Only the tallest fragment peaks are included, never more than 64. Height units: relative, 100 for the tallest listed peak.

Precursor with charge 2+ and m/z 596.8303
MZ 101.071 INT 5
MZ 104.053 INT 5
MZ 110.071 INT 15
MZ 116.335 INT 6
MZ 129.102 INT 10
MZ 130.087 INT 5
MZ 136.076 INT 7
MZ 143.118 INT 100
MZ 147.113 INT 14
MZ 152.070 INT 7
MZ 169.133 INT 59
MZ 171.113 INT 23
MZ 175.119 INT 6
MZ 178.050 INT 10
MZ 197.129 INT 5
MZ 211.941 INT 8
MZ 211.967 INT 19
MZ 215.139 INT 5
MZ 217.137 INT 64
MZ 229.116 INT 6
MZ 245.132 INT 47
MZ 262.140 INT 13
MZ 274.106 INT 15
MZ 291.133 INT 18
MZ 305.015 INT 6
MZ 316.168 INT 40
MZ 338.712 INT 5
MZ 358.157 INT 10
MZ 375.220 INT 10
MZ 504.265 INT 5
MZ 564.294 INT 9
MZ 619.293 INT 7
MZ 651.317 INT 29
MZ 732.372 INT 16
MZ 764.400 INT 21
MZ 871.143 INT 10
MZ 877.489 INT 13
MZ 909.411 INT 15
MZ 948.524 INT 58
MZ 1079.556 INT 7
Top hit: IMALISNQFR (near certain, 99%)
Elemental formula: C53H89N15O14S | Explained intensity: 41% | Bonds covered: 7 of 9 | From protein: DNA polymerase III subunit delta (holA, P54459) | Position in protein: 251-260 | Species: Bacillus subtilis | Precursor neutral mass: 1191.646 Da | Stretches of unproven order: N7-F9
Annotated peaks:
MZ 101.071 INT 5 [imm. Q]
MZ 104.053 INT 5 [imm. M]
MZ 110.071 INT 15 [?]
MZ 116.335 INT 6 [?]
MZ 129.102 INT 10 [?]
MZ 130.087 INT 5 [?]
MZ 136.076 INT 7 [?]
MZ 143.118 INT 100 [?]
MZ 147.113 INT 14 [?]
MZ 152.070 INT 7 [?]
MZ 169.133 INT 59 [?]
MZ 171.113 INT 23 [?]
MZ 175.119 INT 6 [y1]
MZ 178.050 INT 10 [?]
MZ 197.129 INT 5 [?]
MZ 211.941 INT 8 [?]
MZ 211.967 INT 19 [?]
MZ 215.139 INT 5 [?]
MZ 217.137 INT 64 [a2]
MZ 229.116 INT 6 [?]
MZ 245.132 INT 47 [b2]
MZ 262.140 INT 13 [?]
MZ 274.106 INT 15 [?]
MZ 291.133 INT 18 [?]
MZ 305.015 INT 6 [?]
MZ 316.168 INT 40 [b3]
MZ 338.712 INT 5 [?]
MZ 358.157 INT 10 [?]
MZ 375.220 INT 10 [?]
MZ 504.265 INT 5 [?]
MZ 564.294 INT 9 [y4]
MZ 619.293 INT 7 [?]
MZ 651.317 INT 29 [y5]
MZ 732.372 INT 16 [?]
MZ 764.400 INT 21 [y6]
MZ 871.143 INT 10 [?]
MZ 877.489 INT 13 [y7]
MZ 909.411 INT 15 [?]
MZ 948.524 INT 58 [y8]
MZ 1079.556 INT 7 [y9]

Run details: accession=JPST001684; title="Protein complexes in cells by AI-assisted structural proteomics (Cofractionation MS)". The origin of the sample is Bacillus subtilis subsp. subtilis str. 168. Sample conditions: strain: 168. Digestion enzyme: trypsin. Recorded on Q Exactive.